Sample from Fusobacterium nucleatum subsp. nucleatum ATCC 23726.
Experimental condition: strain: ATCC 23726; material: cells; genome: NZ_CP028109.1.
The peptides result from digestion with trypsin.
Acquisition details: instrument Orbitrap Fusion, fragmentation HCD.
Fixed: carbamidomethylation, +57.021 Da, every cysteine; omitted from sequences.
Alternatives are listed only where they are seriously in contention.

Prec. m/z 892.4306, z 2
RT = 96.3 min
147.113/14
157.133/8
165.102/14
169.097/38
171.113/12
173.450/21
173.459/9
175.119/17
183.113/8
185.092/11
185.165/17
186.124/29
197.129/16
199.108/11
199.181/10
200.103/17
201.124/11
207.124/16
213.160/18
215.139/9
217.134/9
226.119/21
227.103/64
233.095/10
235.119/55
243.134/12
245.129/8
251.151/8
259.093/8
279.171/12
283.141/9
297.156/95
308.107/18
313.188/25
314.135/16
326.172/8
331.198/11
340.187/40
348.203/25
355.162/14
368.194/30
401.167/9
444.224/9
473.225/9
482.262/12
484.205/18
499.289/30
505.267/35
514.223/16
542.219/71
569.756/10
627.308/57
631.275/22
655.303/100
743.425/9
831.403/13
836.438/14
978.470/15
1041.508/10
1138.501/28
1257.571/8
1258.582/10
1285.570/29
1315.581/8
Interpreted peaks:
y3 +QAL 331.198
y5 +PA 499.289
b2 +FC 308.107
b4 +PH 542.219
b5 +I 655.303
b9 1138.501
b9²⁺ 569.756
b10 +F 1285.570
y3-H2O 313.188
y5-NH3 482.262
a4 514.223
a5 627.308
a10 1257.571
internal PAQ 297.156
internal PHI 348.203
internal PQE 355.162
internal PAQA 368.194
internal FPAQ 444.224
internal PQEE 484.205
internal PQEEF 631.275
a10 isotope 1258.582
What it could be:
#1 FCPHIPQEEFPAQAL - 80%
#2 anything else - 20%